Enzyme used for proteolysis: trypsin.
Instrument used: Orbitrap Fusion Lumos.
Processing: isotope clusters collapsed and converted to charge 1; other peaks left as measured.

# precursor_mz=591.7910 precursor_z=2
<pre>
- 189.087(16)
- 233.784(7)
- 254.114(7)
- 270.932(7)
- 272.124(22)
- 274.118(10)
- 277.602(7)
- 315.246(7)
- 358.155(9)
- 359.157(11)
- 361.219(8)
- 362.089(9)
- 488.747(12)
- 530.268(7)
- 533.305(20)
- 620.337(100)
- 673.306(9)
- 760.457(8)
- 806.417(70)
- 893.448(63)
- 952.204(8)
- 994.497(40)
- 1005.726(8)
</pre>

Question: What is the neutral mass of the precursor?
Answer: 1181.567 Da, obtained as 2 × (m/z − 1.00728).

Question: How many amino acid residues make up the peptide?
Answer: Length: 11 residues.

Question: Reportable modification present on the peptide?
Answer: None.

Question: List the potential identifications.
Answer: STTSWSTASVR
Est. probability: 99%

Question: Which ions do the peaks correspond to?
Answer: 361.219 y3+, 533.305 y5+, 620.337 y6+, 806.417 y7+, 893.448 y8+, 994.497 y9+, 189.087 b2+, 488.747 y9-H2O++, 272.124 b3-H2O+, 359.157 b4-H2O+, 274.118 internal SW

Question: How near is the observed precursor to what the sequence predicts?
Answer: -0.2 ppm, based on a calculated m/z of 591.7911.

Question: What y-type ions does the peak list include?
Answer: y3, y5, y6, y7, y8 and y9.